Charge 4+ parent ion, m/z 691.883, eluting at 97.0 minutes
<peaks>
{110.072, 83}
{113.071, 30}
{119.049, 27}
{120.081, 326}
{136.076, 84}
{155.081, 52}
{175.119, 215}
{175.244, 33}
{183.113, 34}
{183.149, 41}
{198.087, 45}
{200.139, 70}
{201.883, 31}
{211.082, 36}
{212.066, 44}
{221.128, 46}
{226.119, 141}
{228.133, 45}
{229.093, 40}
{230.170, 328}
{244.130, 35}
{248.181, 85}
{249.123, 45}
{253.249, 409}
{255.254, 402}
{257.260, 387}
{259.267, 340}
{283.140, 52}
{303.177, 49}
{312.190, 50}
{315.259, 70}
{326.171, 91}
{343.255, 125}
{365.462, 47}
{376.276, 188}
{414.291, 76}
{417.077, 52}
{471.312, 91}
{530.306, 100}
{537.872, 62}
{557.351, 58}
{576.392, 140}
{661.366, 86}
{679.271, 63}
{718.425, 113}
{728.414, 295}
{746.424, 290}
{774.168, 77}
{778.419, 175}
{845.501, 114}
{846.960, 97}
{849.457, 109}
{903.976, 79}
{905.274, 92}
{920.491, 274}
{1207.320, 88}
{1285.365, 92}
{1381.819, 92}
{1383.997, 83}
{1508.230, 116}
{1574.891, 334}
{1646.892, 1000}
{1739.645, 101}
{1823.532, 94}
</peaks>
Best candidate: (tmt)-LAGTSSVINNLPLDVVAATFNLQR, carrying a sodium ion in place of a proton (+21.982 Da) at an undetermined site (probable, 90%)
Precursor neutral mass: 2763.503 Da
Ion assignments: 1646.89 = b14, 230.17 = intact tag, 120.08 = F immonium, 728.41 = b6-H2O, 746.42 = b6, 920.49 = y8, 175.12 = y1, 778.42 = y6, 226.12 = AAT-H2O internal, 343.26 = b1, 718.43 = a6, 849.46 = y7, 530.31 = y4, 846.96 = y15^2, 471.31 = b3, 903.98 = y16^2, 414.29 = b2, 315.26 = a1, 200.14 = IN-CO internal, 303.18 = y2, 221.13 = TF-CO internal, 228.13 = IN internal, 249.12 = TF internal, 229.09 = NN internal, 244.13 = AAT internal

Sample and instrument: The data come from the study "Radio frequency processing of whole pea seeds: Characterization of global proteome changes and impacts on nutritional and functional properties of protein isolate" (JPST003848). Taxon: Lathyrus oleraceus subsp. oleraceus. Recorded for this sample: material: seed protein isolate. Proteolysis: trypsin. The instrument used was Q Exactive.